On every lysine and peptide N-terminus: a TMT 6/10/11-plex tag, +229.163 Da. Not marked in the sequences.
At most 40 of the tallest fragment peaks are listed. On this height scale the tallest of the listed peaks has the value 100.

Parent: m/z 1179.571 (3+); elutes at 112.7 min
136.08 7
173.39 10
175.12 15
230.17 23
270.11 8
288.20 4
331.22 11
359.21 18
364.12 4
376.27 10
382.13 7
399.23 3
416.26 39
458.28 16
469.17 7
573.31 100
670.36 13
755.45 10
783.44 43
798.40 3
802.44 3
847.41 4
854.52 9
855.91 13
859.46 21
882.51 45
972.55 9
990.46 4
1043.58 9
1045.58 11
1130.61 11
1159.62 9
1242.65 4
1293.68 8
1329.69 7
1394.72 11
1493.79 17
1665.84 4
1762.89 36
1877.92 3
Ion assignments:
573.31	b3
882.51	b6
783.44	b5
416.26	y3
1762.89	y17
230.17	cleaved tag
859.46	y8
359.21	b1
1493.79	y14
458.28	b2
175.12	y1
670.36	b4
331.22	a1
1045.58	b7
1394.72	y13
1130.61	y11
755.45	a5
1043.58	y10
1159.62	b8
854.52	a6
972.55	y9
1293.68	y12
270.11	internal DPG
1329.69	b10-CH4SO
382.13	internal HED
136.08	Y immonium
469.17	internal SHED
364.12	internal HED-H2O
1242.65	b9-CH4SO
1665.84	y16
288.20	y2
802.44	y7
1877.92	y18
399.23	y3-NH3
Call: EVDPLVYNM[Oxidation]SHEDPGDVTYSAIGGLTDQIR
Probability correct: 98%
Mods: oxidation on M9; Formula: C150[13C]4H239N38[15N]O54S; Theoretical neutral mass: 3535.6980 Da; Intensity explained: 93%; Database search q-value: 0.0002; Neutral mass: 3535.691 Da

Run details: Derived from Drosophila melanogaster. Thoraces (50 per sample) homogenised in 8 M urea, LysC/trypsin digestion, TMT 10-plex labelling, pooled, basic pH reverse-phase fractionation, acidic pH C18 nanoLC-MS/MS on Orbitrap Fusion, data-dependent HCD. Sample details: run type: fraction series; strain: w1118; material: thorax (skeletal muscle), male; mixed conditions: age 1 week and 8 weeks; fraction: 9. Enzyme: trypsin. Measured on Orbitrap Fusion (HCD).